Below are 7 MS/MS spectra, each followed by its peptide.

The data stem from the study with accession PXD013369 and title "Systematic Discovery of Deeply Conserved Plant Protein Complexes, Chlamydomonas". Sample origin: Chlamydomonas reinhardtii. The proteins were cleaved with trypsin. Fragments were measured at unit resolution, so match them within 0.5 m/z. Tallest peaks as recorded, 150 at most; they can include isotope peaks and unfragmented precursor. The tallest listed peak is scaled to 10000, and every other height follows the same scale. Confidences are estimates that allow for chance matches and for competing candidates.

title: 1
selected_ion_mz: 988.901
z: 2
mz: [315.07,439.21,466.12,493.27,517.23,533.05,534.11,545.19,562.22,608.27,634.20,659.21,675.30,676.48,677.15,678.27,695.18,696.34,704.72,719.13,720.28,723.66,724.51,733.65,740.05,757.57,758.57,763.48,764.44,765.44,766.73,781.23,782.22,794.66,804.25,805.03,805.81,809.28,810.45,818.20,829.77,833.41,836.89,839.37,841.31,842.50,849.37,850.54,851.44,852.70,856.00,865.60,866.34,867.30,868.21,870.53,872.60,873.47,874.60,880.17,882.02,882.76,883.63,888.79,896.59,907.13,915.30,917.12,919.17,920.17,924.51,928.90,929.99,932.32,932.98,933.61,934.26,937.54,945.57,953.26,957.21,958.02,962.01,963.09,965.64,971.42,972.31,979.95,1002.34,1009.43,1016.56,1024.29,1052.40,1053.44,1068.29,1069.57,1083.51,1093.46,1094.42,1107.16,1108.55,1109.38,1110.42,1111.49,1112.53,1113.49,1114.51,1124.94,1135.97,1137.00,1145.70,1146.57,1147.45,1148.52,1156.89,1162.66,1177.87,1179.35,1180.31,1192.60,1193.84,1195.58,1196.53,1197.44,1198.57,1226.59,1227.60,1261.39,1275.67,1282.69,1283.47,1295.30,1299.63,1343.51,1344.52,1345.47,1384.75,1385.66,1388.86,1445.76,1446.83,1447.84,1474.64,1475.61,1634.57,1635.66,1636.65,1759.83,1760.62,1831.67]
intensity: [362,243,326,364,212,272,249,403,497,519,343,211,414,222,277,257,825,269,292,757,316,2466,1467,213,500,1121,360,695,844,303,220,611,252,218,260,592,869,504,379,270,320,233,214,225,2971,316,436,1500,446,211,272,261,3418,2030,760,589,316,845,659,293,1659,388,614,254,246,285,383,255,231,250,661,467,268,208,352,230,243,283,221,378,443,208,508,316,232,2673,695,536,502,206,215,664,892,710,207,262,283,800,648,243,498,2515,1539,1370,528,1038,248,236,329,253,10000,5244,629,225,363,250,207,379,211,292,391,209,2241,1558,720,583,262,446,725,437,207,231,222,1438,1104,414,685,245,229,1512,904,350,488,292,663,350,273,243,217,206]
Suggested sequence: LTQC[Carbamidomethyl]MFSGWGNSDC[Carbamidomethyl]DAK (0.99)
Modified residues: carbamidomethylation on C4 and carbamidomethylation on C14 | Bonds covered: 12 of 16 | Protein: SRCR domain-containing protein (CHLRE_01g042300v5, A0A2K3E7I0) | Observed mass: 1975.787 Da
Peak labels:
493.27  y4+
608.27  y5+
634.20  b5+
695.18  y6+
696.34  y6+ M+1
764.44  b6-NH3+
765.44  b6-NH3+ M+1
809.28  y7+
866.34  y8+
867.30  y8+ M+1
882.02  y15++
1052.40  y9+
1053.44  y9+ M+1
1093.46  b9-H2O+
1109.38  y10+
1110.42  y10+ M+1
1111.49  b9+
1112.53  b9+ M+1
1196.53  y11+
1197.44  y11+ M+1
1343.51  y12+
1344.52  y12+ M+1
1474.64  y13+
1475.61  y13+ M+1
1634.57  y14+
1635.66  y14+ M+1

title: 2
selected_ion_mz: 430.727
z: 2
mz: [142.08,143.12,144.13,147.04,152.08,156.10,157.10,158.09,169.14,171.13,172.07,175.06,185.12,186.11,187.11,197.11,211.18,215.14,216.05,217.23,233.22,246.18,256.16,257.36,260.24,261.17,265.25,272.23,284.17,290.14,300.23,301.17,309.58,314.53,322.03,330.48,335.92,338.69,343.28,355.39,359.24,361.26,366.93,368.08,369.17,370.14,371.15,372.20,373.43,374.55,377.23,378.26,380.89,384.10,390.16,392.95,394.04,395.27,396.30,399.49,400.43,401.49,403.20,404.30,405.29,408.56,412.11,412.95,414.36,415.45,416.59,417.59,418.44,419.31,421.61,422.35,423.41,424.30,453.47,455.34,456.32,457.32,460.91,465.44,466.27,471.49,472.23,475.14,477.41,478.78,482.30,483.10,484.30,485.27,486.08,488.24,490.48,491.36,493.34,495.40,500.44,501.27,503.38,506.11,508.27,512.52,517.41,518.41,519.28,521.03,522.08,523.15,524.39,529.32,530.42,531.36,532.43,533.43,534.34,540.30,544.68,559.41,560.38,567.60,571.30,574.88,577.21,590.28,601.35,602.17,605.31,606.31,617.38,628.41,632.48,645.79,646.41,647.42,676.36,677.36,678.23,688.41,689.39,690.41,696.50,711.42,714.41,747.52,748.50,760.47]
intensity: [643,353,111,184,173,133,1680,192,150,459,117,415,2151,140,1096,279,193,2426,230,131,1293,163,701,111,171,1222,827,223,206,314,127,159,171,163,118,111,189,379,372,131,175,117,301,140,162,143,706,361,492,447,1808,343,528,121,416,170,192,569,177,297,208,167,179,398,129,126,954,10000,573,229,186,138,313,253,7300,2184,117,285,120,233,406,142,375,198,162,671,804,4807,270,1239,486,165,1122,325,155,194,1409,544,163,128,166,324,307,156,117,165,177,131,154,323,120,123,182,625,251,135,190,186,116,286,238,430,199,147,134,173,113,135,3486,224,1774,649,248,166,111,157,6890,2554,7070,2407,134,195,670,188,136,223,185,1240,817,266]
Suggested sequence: ALADISDR (0.99)
Modified residues: none | Bonds covered: 6 of 7 | Observed mass: 859.439 Da
Peak labels:
157.10  y1-H2O+ or a2+
175.06  y1+
185.12  b2+
256.16  b3+
290.14  y2+
371.15  b4+
377.23  y3+
378.26  y3+ M+1
421.61  precursor-H2O++
472.23  y4-H2O+
484.30  b5+
485.27  b5+ M+1
605.31  y5+
606.31  y5+ M+1
676.36  y6+
677.36  y6+ M+1

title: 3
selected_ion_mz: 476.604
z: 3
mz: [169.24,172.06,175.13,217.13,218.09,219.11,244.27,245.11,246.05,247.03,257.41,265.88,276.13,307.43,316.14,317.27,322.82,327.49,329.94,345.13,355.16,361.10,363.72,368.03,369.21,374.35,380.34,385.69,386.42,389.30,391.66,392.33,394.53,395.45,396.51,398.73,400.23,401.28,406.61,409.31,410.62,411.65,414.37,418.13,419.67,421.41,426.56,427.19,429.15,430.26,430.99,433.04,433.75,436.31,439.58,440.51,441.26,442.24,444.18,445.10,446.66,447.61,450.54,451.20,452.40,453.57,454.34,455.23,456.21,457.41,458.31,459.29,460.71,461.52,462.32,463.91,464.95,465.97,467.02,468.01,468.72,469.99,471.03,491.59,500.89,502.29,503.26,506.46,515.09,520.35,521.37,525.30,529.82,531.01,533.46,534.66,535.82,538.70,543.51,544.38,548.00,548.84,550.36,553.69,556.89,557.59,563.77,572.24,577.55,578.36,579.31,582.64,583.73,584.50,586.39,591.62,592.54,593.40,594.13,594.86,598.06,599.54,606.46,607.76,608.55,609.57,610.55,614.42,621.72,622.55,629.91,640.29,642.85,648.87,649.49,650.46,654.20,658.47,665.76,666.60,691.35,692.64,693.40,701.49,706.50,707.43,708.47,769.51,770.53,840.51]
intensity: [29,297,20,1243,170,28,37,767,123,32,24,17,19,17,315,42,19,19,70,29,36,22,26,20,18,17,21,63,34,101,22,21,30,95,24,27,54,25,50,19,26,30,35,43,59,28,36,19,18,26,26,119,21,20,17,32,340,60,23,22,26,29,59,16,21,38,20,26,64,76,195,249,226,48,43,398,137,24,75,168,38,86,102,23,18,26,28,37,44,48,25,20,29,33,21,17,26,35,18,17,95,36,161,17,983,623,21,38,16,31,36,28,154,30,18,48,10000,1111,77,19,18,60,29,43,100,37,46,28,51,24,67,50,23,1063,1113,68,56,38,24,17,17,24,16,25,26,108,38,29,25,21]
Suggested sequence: MLAWRPNGILTR (0.90)
Modified residues: none | Bonds covered: 3 of 11 | Protein: Uncharacterized protein (CHLRE_14g616700v5, A0A2K3CXM6) | Observed mass: 1426.790 Da
Peak labels:
217.13  a2+
245.11  b2+
316.14  b3+
556.89  y9++
592.54  y10++
648.87  y11++

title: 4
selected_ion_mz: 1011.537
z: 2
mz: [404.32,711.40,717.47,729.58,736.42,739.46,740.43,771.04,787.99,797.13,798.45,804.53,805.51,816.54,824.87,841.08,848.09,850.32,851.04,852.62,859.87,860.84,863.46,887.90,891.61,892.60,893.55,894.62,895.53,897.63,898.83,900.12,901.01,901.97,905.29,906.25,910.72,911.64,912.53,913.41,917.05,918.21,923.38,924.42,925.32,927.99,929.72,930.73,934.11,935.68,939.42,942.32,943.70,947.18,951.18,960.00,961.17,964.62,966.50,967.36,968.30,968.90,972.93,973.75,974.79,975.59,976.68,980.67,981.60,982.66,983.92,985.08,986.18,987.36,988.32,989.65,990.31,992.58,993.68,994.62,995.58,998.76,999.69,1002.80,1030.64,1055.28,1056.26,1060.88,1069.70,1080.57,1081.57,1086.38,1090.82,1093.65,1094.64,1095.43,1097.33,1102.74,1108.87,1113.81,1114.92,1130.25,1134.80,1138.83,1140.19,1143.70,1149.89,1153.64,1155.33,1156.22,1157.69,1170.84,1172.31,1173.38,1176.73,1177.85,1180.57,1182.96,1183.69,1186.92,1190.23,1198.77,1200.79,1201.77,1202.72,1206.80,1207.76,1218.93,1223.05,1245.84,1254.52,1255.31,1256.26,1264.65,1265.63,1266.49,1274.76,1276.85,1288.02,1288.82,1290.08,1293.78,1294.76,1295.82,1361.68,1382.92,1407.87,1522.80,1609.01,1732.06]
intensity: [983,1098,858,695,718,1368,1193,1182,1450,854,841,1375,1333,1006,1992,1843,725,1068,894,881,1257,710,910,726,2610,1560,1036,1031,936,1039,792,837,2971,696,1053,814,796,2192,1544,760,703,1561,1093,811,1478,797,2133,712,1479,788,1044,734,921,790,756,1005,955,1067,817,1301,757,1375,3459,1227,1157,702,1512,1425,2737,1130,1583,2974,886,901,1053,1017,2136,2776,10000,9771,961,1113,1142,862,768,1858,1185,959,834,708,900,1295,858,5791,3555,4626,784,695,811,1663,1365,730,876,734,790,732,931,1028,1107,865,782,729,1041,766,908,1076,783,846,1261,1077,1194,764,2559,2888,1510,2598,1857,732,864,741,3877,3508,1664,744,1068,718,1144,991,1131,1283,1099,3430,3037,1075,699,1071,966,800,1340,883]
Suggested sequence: GAATLSDLSLTTSSEALLSGK (0.99)
Modified residues: none | Bonds covered: 10 of 20 | Protein: Uncharacterized protein (CHLRE_06g270750v5, A0A2K3DND3) | Observed mass: 2021.059 Da
Peak labels:
404.32  y4+
711.40  b8-H2O+
717.47  y7+
729.58  b8+
798.45  b9-H2O+
804.53  y8+
816.54  b9+
891.61  y9+
892.60  y9+ M+1
992.58  y10+
1002.80  precursor-H2O++
1030.64  b11+
1093.65  y11+
1094.64  y11+ M+1
1206.80  y12+
1207.76  y12+ M+1
1293.78  y13+
1294.76  y13+ M+1
1609.01  y16+
1732.06  b18+

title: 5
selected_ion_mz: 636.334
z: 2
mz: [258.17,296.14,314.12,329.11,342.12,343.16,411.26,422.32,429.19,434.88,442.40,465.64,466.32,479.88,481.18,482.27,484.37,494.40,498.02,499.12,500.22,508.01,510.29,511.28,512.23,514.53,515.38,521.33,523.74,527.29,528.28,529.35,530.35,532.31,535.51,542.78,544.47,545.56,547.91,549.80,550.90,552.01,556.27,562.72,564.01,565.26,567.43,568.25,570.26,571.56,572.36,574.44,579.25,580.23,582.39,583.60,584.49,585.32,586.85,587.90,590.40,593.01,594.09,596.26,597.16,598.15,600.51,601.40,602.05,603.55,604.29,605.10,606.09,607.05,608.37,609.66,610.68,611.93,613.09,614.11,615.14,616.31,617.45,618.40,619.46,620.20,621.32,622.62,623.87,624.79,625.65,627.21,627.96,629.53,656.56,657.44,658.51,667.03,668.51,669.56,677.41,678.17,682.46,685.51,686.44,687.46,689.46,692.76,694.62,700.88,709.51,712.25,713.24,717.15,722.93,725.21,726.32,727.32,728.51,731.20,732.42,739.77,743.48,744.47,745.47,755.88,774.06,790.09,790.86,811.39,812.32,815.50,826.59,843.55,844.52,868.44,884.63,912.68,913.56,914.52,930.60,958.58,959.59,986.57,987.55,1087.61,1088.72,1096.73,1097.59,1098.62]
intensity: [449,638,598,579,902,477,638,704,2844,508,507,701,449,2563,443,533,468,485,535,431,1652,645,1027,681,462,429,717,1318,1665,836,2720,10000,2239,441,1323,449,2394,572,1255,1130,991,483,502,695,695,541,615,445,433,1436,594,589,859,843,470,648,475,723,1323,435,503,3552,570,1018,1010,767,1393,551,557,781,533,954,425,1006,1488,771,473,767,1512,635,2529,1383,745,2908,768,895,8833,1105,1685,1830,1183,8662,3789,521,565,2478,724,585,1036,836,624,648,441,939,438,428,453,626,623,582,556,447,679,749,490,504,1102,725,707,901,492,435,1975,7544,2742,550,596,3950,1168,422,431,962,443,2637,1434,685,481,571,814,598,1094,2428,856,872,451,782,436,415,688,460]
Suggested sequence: SPEDVSKPSGLR (0.99)
Modified residues: none | Bonds covered: 8 of 11 | Protein: Dynamin-related GTPase (CHLRE_02g079550v5, A0A2K3E0G2) | Observed mass: 1270.653 Da
Peak labels:
296.14  b3-H2O+
314.12  b3+
411.26  b4-H2O+
429.19  b4+
479.88  y9++
500.22  a5+
510.29  b5-H2O+
528.28  b5+
529.35  y5+
530.35  y5+ M+1
544.47  y10++
593.01  y11++
627.21  precursor-H2O++
657.44  y6+
658.51  y6+ M+1
726.32  b7-NH3+
743.48  b7+
744.47  y7+
745.47  y7+ M+1
843.55  y8+
844.52  y8+ M+1
958.58  y9+
959.59  y9+ M+1
1087.61  y10+
1088.72  y10+ M+1
1097.59  b11+
1098.62  b11+ M+1

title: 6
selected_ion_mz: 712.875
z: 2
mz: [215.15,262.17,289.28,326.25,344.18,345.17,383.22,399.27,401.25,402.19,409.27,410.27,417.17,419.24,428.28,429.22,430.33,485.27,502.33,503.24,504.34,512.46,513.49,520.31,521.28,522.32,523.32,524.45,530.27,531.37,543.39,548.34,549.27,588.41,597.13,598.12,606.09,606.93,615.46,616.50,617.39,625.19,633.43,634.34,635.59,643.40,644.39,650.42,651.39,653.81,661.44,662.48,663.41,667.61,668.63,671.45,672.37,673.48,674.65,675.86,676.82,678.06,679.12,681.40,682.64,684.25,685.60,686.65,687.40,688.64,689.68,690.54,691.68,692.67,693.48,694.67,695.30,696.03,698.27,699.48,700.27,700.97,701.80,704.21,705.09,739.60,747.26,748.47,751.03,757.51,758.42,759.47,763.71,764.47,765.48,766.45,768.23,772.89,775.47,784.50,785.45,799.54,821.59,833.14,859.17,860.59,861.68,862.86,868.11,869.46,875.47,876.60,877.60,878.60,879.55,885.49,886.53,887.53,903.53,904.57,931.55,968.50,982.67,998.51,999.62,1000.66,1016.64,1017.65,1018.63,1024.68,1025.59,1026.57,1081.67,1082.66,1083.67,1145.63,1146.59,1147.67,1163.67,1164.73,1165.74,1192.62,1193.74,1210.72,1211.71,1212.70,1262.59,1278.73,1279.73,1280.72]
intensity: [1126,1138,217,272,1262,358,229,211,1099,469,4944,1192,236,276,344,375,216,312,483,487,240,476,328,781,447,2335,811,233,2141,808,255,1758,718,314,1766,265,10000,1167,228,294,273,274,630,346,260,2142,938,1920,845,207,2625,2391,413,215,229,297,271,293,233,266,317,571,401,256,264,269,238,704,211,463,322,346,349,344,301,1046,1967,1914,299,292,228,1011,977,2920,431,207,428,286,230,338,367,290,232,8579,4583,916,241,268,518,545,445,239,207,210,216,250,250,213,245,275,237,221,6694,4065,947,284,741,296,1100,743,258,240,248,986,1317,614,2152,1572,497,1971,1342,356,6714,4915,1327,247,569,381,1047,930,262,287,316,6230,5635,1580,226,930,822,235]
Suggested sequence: TLEGFINQIFDK (0.99)
Modified residues: none | Bonds covered: 10 of 11 | Protein: MI domain-containing protein (CHLRE_17g696250v5, A0A2K3CNL9) | Observed mass: 1423.735 Da
Peak labels:
215.15  b2+
262.17  y2+
326.25  b3-H2O+
344.18  b3+
401.25  b4+
409.27  y3+
410.27  y3+ M+1
520.31  a5+
522.32  y4+
523.32  y4+ M+1
530.27  b5-H2O+
531.37  b5-H2O+ M+1
548.34  b5+
549.27  b5+ M+1
606.09  y10++
643.40  b6-H2O+
644.39  b6-H2O+ M+1
650.42  y5+
651.39  y5+ M+1
661.44  b6+
704.21  precursor-H2O++
757.51  b7-H2O+
758.42  b7-NH3+
764.47  y6+
765.48  y6+ M+1
775.47  b7+
877.60  y7+
878.60  y7+ M+1
885.49  b8-H2O+
886.53  b8-NH3+
887.53  b8-NH3+ M+1
903.53  b8+
904.57  b8+ M+1
999.62  b9-NH3+
1000.66  b9-NH3+ M+1
1016.64  b9+
1017.65  b9+ M+1
1024.68  y8+
1025.59  y8+ M+1
1081.67  y9+
1082.66  y9+ M+1
1145.63  b10-H2O+
1163.67  b10+
1164.73  b10+ M+1
1210.72  y10+
1211.71  y10+ M+1
1278.73  b11+
1279.73  b11+ M+1

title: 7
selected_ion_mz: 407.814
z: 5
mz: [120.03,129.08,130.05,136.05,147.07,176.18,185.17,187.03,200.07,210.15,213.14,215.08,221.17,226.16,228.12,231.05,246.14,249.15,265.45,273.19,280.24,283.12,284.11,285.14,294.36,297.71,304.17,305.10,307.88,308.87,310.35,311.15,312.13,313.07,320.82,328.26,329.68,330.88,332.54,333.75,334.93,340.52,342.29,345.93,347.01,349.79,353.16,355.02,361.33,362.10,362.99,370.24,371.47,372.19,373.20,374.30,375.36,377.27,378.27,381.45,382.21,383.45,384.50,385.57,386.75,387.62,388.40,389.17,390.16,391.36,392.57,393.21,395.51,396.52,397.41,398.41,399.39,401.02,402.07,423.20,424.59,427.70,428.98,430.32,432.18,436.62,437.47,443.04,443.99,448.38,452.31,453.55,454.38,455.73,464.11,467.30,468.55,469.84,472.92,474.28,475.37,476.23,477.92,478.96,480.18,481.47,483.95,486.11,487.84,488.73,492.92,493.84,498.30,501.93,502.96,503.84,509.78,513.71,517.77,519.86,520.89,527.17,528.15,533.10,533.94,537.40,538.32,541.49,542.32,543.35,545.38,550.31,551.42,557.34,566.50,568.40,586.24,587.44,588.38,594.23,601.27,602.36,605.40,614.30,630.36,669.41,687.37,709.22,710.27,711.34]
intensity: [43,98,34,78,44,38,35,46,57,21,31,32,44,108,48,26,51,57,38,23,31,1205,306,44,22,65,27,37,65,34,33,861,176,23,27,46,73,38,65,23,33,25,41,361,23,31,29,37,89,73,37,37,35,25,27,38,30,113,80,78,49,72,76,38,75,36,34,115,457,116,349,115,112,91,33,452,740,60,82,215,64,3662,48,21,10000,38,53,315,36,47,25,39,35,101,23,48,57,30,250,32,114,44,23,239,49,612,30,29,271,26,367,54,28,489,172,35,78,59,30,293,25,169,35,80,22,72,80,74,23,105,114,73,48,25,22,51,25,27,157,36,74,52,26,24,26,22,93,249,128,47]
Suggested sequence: FYPADDVPKPLSHNAVHK (0.90)
Modified residues: none | Bonds covered: 5 of 17 | Protein: Uncharacterized protein (CHLRE_01g011000v5, A8HP90) | Observed mass: 2034.034 Da
Peak labels:
283.12  a2+
311.15  b2+
390.16  b3-H2O+
443.04  y12+++
481.47  y13+++
492.92  y9-H2O++
501.93  y9++
519.86  y14+++
709.22  b6+
710.27  b6+ M+1